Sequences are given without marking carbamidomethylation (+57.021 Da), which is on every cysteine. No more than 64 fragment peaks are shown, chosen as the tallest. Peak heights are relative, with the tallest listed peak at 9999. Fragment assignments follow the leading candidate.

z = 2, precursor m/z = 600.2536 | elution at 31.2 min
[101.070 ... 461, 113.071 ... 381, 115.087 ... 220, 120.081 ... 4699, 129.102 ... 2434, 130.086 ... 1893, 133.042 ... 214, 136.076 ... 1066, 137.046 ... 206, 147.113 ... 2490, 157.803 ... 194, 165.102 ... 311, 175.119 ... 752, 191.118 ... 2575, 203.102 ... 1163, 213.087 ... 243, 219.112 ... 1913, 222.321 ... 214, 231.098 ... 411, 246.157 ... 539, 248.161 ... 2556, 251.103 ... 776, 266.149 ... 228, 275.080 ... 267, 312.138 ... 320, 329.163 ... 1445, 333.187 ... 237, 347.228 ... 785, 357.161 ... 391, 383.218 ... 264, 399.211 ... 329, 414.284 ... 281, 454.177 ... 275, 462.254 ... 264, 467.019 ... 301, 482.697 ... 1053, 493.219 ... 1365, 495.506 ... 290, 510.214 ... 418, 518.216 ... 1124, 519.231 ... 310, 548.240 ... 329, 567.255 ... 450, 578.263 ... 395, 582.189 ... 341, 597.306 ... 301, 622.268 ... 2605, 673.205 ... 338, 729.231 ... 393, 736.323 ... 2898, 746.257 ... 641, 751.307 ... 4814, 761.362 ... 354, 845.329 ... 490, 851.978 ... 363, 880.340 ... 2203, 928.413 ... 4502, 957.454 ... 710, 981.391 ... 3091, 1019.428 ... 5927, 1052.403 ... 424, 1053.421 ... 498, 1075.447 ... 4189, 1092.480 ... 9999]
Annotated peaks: 175.119 (y1), 246.157 (y2), 333.187 (y3), 493.219 (y4), 622.268 (y5), 751.307 (y6), 880.340 (y7), 981.391 (y8), 219.112 (b2), 482.697 (y8-17^2), 518.216 (y9-17^2), 191.118 (a2), 120.081 (immonium F), 133.042 (immonium C(cam))
Putative peptide: FATEEECSAR 99%
PTMs: only the fixed ones
Precursor mass error: +0.2 ppm
Explained intensity: 33%
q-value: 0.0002
Residues whose order the peaks leave open: F1-A2

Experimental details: Origin (species): Drosophila melanogaster. Recorded for this sample: strain: w1118; material: sperm from seminal vesicles; time: 7 days old; medium: cornmeal medium. Proteins were subjected to digestion with trypsin. Measurements were performed with Q Exactive as the instrument.